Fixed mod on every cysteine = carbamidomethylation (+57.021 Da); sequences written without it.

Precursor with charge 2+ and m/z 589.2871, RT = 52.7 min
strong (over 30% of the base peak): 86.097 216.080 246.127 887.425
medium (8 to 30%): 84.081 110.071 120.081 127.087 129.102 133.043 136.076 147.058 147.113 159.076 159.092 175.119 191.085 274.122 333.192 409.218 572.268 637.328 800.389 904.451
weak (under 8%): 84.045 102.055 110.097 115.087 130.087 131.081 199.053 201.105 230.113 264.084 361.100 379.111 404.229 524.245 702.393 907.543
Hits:
  [Carbamyl]-MVSDIANAWK [85%]
Elemental formula: C51H80N14O16S | Theoretical neutral mass: 1176.5597 Da | Error: -0.1 ppm | Cleavages seen: 6 of 9 | From protein: F-actin cross-linking protein (DPMN_090261, A0A9D4KXE1) | Location: 359-368 | Order not shown by the fragments: M1-V2, I5-N7
Peak assignments:
y1	147.113
y2	333.192
y3	404.229
y6	702.393
y7++	409.218
y8	904.451
b2	274.122
y1-H2O	129.102
y1-NH3	130.087
y7-NH3	800.389
y8-NH3	887.425
a1	147.058
a2	246.127
immonium K-NH3	84.081
immonium L/I	86.097
immonium W	159.092

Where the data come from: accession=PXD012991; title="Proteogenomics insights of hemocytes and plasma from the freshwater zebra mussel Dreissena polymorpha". Organism: Dreissena polymorpha. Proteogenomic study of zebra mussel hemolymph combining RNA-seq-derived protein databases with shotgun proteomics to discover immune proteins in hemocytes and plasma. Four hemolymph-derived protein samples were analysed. The protein sample was treated with trypsin for digestion. Run on Q Exactive.